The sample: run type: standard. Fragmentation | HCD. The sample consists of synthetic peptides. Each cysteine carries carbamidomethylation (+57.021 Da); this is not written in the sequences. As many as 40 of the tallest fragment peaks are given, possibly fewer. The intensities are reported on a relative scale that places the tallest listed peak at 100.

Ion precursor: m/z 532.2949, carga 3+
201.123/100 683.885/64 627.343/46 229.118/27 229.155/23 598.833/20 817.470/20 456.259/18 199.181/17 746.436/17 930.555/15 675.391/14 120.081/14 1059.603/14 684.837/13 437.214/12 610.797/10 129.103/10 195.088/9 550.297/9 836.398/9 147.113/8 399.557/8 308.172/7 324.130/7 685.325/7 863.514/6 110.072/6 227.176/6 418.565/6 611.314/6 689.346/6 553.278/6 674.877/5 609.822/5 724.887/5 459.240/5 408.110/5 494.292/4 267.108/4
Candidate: DILGHELAAMRLQK, probability 99%
PTMs: none
Calculated mass: 1593.8661 Da
Mass error: -2.0 ppm
Matched intensity: 77%
Neutral mass: 1593.863 Da
Order not fixed by the main ion series: D1-I2, M10-Q13
Assignments: y1 (147.113), y5 (675.391), y6 (746.436), y7 (817.470), y8 (930.555), y9 (1059.603), y10^2+ (598.833), y11^2+ (627.343), y11^3+ (418.565), y12^2+ (683.885), y12^3+ (456.259), b2 (229.118), b13^2+ (724.887), y1-H2O (129.103), y12-H2O^2+ (674.877), a2 (201.123), int GH (195.088), int IL-CO (199.181), int IL (227.176), int HE (267.108), int LGH (308.172), int GHE (324.130), int LGHE (437.214), imm. H (110.072)